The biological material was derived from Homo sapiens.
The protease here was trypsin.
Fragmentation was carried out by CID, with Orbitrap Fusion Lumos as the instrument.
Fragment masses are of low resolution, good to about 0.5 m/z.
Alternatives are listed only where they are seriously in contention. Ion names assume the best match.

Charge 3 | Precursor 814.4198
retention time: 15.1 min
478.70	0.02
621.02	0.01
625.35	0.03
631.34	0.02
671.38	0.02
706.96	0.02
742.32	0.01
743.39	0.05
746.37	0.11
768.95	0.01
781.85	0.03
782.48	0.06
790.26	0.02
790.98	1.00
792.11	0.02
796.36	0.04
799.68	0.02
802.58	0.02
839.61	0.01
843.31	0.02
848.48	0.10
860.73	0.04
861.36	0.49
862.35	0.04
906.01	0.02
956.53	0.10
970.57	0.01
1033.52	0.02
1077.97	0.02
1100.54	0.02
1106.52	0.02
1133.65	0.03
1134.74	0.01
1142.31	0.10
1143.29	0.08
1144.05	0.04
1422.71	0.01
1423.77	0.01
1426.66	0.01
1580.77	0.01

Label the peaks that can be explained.
y8 2+	478.70
b4	631.34
b12 2+	743.39
b5	746.37
y14-H2O 2+	781.85
y14 2+	790.98
y15 2+	848.48
b6	861.36
b6 13C	862.35
y8	956.53
b9	1100.54

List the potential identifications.
(tmt)-GSQEDDPAATQRPPSNGGAK(tmt)
Certainty: 0.99
Alternatives: none

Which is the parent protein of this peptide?
Transcription factor 20 (TCF20, Q9UGU0), residues 626 to 645.

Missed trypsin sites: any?
The peptide contains none.